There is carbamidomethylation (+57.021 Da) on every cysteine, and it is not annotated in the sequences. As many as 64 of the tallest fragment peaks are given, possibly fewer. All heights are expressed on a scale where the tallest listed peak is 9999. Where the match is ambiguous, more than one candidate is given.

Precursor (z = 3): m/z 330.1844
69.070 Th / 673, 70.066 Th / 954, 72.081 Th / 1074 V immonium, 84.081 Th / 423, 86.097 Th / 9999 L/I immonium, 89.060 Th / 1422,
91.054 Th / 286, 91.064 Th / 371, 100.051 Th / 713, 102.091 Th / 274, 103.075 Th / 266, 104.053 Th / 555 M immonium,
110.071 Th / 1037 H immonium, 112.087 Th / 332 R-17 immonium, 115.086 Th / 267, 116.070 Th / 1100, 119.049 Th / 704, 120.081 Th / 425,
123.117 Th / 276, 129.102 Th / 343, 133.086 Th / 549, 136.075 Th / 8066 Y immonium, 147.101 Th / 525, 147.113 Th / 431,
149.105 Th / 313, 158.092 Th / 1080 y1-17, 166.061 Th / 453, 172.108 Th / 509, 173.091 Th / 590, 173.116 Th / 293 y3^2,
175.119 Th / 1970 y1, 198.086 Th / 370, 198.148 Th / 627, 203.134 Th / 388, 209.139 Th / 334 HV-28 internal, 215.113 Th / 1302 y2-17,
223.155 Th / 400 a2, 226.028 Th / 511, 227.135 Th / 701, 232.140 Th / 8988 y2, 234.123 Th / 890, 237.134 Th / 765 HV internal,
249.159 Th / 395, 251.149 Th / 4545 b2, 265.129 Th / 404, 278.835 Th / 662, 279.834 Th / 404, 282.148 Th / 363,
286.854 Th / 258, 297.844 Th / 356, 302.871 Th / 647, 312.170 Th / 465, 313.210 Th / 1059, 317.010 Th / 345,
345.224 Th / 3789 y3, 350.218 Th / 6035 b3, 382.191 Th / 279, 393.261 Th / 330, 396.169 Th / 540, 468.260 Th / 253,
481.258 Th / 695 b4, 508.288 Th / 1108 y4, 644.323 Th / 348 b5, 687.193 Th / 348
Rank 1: LHVMYIGR
Reliability: almost certain
Formula: C45H73N13O10S | Monoisotopic mass: 987.5324 Da | Share of listed intensity explained: 70% | Precursor neutral mass: 987.531 Da

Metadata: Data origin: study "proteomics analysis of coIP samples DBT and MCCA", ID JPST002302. The analysed material came from Mus musculus. Experimental condition: treatment: anti-MCCA antibody pull-down. Peptides were generated by digestion with trypsin. Fragmentation: HCD; instrument: Q Exactive.